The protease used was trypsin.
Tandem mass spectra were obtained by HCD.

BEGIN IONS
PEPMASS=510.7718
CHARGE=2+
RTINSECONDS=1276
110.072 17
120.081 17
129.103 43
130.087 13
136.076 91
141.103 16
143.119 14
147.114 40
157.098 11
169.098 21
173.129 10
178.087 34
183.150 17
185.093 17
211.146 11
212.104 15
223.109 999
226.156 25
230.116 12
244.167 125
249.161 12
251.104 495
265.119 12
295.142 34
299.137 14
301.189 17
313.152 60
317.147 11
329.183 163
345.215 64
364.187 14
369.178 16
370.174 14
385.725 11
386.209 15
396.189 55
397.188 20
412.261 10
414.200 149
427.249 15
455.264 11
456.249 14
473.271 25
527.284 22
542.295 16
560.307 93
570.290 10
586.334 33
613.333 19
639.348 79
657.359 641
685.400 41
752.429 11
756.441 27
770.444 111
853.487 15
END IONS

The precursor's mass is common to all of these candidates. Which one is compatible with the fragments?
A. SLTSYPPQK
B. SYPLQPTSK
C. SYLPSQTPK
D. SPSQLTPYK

Selected: C, SYLPSQTPK.

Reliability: firm, 99%
Annotation: 129.103 is y1-H2O+; 130.087 is y1-NH3+; 136.076 is imm. Y; 147.114 is y1+; 157.098 is internal PS-CO; 183.150 is internal LP-CO; 185.093 is internal PS; 211.146 is internal LP; 212.104 is internal QT-H2O; 223.109 is a2+; 226.156 is y2-H2O+; 230.116 is internal QT; 244.167 is y2+; 251.104 is b2+; 295.142 is internal PSQ-H2O; 299.137 is internal SQT-H2O; 313.152 is internal PSQ; 317.147 is internal SQT; 329.183 is y6++; 345.215 is y3+; 364.187 is b3+; 385.725 is y7++; 414.200 is internal PSQT; 455.264 is y4-H2O+; 456.249 is y4-NH3+; 473.271 is y4+; 542.295 is y5-H2O+; 560.307 is y5+; 639.348 is y6-H2O+; 657.359 is y6+; 752.429 is y7-H2O+; 770.444 is y7+